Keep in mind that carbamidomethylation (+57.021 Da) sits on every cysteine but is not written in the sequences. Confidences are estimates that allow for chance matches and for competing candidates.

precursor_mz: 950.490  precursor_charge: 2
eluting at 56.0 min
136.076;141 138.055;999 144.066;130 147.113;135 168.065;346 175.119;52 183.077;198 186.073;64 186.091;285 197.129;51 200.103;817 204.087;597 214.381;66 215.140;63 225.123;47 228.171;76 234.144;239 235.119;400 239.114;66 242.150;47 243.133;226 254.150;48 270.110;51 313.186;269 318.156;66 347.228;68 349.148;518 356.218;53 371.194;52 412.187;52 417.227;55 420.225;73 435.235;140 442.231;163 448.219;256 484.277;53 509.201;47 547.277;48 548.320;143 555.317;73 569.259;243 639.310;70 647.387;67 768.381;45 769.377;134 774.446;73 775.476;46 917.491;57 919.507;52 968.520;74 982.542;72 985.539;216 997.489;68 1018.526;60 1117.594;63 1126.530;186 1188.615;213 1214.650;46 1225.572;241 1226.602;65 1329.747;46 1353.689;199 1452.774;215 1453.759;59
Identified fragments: 147.11 (y1 +K) | 234.14 (y2 +S) | 569.26 (y5 +GYD) | 769.38 (y7 +TV) | 997.49 (y9 +VE) | 1126.53 (y10 +E) | 1225.57 (y11 +V) | 1353.69 (y12 +K) | 1452.77 (y13 +V) | 186.09 (b2 +AN) | 349.15 (b3 +Y) | 448.22 (b4 +V) | 547.28 (b5 +V) | 774.45 (b7 +KV) | 985.54 (b9-NH3) | 1214.65 (b11-H2O) | 420.23 (a4) | 136.08 (Y immonium)
Candidate peptides:
1. ANYVVKVEVETVGYDSK, firm
PTMs: none
Elemental formula: C85H134N20O29
Matched intensity: 34%
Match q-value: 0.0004
Protein: Alpha-macroglobulin receptor-binding domain-containing protein (DPMN_187016, A0A9D4DN83)
Location: 286-302
Taxon: Dreissena polymorpha
Precursor neutral mass: 1898.965 Da

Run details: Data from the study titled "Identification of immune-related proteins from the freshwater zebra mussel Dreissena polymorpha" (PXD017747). The sample under study is from Dreissena polymorpha. Proteolysis: trypsin. The instrument was Q Exactive HF.